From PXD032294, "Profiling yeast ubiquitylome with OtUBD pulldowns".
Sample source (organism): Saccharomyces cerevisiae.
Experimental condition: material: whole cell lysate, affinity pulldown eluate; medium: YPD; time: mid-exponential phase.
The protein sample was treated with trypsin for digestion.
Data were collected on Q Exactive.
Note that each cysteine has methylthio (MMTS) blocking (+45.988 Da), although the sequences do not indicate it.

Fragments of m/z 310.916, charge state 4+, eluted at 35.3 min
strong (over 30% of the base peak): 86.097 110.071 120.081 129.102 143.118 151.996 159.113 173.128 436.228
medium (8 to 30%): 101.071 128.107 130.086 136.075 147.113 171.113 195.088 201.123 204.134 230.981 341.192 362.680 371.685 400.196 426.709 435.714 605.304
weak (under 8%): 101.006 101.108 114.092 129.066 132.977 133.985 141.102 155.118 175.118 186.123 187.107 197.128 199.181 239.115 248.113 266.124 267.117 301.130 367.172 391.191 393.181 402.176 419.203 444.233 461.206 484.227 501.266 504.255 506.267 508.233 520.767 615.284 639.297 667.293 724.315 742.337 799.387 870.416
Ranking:
1. TVGIAGHTYHGK	99%
Theoretical neutral mass: 1239.6360 Da
Intensity explained: 69%
Measured neutral mass: 1239.635 Da
Identified fragments:
- 147.113: y1
- 204.134: y2
- 341.192: y3
- 504.255: y4
- 605.304: y5
- 371.685: y6 2+
- 799.387: y7
- 400.196: y7 2+
- 870.416: y8
- 435.714: y8 2+
- 520.767: y10 2+
- 201.123: b2
- 129.102: y1-H2O
- 130.086: y1-NH3
- 186.123: y2-H2O
- 187.107: y2-NH3
- 362.680: y6-H2O 2+
- 391.191: y7-H2O 2+
- 426.709: y8-H2O 2+
- 173.128: a2
- 101.071: int AG-CO
- 129.066: int AG
- 143.118: int GI-CO
- 171.113: int GI
- 195.088: int GH
- 239.115: int HT
- 266.124: int AGH
- 301.130: int YH
- 367.172: int AGHT
- 402.176: int HTY
- 86.097: imm(L/I)
- 101.108: imm(K)
- 110.071: imm(H)
- 136.075: imm(Y)